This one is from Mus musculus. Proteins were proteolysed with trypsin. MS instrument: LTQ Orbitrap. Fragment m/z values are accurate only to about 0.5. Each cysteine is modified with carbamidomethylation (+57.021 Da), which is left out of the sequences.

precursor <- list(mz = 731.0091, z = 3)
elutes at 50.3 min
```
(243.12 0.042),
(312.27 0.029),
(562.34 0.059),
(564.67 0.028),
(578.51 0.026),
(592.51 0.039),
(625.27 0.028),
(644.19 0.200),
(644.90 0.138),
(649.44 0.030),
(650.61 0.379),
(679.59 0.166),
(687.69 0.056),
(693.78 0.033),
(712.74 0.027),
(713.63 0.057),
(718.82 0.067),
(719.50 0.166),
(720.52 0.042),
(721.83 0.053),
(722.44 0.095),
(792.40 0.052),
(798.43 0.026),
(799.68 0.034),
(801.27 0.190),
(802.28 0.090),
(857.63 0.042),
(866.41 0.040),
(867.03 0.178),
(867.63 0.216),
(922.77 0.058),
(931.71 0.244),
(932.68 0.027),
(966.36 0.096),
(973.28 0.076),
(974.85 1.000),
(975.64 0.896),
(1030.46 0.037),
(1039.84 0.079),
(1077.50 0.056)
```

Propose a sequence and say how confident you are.
LESEMEDAYHEHQANLLR(+6) (prob. 0.99)

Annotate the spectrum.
{"243.12": "b2", "312.27": "b3-H2O", "592.51": "y5", "644.19": "y10++", "650.61": "y16+++", "679.59": "y11++", "719.50": "b6", "801.27": "y13++", "857.63": "y7", "867.03": "y14++", "931.71": "y15++", "966.36": "y16-H2O++ or y16-NH3++", "974.85": "y16++", "1030.46": "y17-H2O++"}

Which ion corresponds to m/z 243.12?
The peak at m/z 243.12 belongs to b2, i.e. the first 2 residues (LE), charge 1+.

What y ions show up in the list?
y5, y7, y10, y11, y13, y14, y15 and y16.

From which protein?
Splicing factor, proline- and glutamine-rich (Sfpq, Q8VIJ6), residues 511 to 528.

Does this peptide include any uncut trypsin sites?
There are none.